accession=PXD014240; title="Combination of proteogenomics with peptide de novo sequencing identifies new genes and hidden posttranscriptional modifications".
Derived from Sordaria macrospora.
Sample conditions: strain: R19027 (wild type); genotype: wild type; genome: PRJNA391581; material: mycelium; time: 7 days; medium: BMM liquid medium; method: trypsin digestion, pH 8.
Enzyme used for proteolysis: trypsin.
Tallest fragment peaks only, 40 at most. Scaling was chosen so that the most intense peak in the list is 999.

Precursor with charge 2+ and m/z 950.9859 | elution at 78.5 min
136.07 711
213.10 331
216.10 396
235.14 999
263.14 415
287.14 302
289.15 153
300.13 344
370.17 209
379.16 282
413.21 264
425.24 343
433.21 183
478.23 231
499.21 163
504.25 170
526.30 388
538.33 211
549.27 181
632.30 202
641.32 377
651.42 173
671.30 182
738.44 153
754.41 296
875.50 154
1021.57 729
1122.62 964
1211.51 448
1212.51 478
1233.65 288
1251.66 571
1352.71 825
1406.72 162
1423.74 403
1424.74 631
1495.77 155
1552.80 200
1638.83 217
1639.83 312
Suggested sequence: YVSGAATETAPVIDLLSHG - 0.99
Modified residues: none
Monoisotopic mass: 1899.9578 Da
Mass error: -0.3 ppm
Matched intensity: 72%
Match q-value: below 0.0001
Source protein: Large ribosomal subunit protein uL15 (SMACR_02651, A0A8S9A377)
Location: 90-108
Observed mass: 1899.957 Da
Peptide ends: one end was not made by the enzyme
Order not fixed by the main ion series: Y1-V2, S3-A5, A10-V12, H18-G19
Fragment ions:
  213.10 y2
  300.13 y3
  413.21 y4
  526.30 y5
  641.32 y6
  754.41 y7
  1021.57 y10
  1122.62 y11
  1251.66 y12
  1352.71 y13
  1423.74 y14
  1638.83 y17
  263.14 b2
  478.23 b5
  549.27 b6
  1233.65 y12-H2O
  632.30 b7-H2O
  235.14 a2
  216.10 internal SGA
  287.14 internal SGAA
  425.24 internal PVID
  538.33 internal PVIDL
  1424.74 y14 M+1
  1639.83 y17 M+1